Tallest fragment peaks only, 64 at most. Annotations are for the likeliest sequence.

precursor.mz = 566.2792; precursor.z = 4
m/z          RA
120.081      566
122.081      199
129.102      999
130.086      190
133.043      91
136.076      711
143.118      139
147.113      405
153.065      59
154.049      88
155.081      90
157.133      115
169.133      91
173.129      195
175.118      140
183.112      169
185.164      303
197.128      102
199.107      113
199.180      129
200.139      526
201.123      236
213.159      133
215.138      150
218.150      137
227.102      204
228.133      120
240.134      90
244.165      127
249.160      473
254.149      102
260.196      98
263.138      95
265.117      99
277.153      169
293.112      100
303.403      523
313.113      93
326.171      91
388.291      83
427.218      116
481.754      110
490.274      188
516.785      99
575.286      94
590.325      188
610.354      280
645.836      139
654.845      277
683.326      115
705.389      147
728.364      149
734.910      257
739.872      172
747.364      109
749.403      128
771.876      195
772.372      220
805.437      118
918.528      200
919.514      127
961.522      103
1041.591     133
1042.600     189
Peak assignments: F immonium (120.08), y1-H2O (129.10), y1-NH3 (130.09), Y immonium (136.08), y1 (147.11), a2 (249.16), b2 (277.15), y3 (388.29), y12²⁺ (728.36), y13²⁺ (771.88), y13²⁺ 13C (772.37), y8 (961.52)
Best match: LYEGSGLSMEFSNSEKDLKK
Reliability: fairly confident, 90%
Modified residues: none
Chemical formula: C98H156N24O35S
Calculated mass: 2261.0886 Da
Precursor mass error: -0.4 ppm
Bonds covered: 6 of 19
Neutral mass: 2261.088 Da

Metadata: Enzymatic digestion was performed using trypsin. Fragmented by HCD.